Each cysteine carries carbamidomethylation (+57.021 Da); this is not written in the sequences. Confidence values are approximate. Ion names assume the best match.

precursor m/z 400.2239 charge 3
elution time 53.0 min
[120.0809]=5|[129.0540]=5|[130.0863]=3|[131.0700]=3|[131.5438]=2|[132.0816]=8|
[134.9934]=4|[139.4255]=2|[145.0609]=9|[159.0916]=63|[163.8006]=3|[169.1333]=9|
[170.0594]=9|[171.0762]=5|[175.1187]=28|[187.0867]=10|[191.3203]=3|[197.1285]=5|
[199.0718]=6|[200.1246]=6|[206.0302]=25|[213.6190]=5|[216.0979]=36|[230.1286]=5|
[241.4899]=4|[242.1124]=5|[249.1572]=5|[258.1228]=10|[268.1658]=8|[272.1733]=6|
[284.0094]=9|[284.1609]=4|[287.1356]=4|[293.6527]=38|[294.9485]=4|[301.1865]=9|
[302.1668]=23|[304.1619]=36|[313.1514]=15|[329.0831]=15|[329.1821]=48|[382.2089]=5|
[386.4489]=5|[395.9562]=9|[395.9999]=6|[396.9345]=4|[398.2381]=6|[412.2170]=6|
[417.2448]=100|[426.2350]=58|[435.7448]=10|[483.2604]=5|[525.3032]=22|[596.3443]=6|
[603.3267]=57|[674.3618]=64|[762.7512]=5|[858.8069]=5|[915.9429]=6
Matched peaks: b2 145.0609; immonium W 159.0916; internal-PV-CO 169.1333; y1 175.1187; internal-PV 197.1285; b3 216.0979; internal-AW-CO 230.1286; internal-AW 258.1228; internal-PVA 268.1658; y2-NH3 287.1356; y4-NH3++ 293.6527; a4 301.1865; y4++ 302.1668; y2 304.1619; b4 329.1821; a5 398.2381; y3 417.2448; b5 426.2350; y7++ 435.7448; b6 525.3032; b7 596.3443; y4 603.3267; y5 674.3618
Peptide: SGALPVAWLER
How sure: almost certain
Other contenders: -
Mods: none
Calculated mass: 1197.6506 Da
Precursor mass error: -0.6 ppm
Explained intensity: 74%
Bond coverage: 9 of 10
Observed mass: 1197.650 Da
Order not shown by the fragments: S1-G2

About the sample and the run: Sample organism: Homo sapiens. The peptides come from proteins digested with trypsin. Fragmentation by HCD.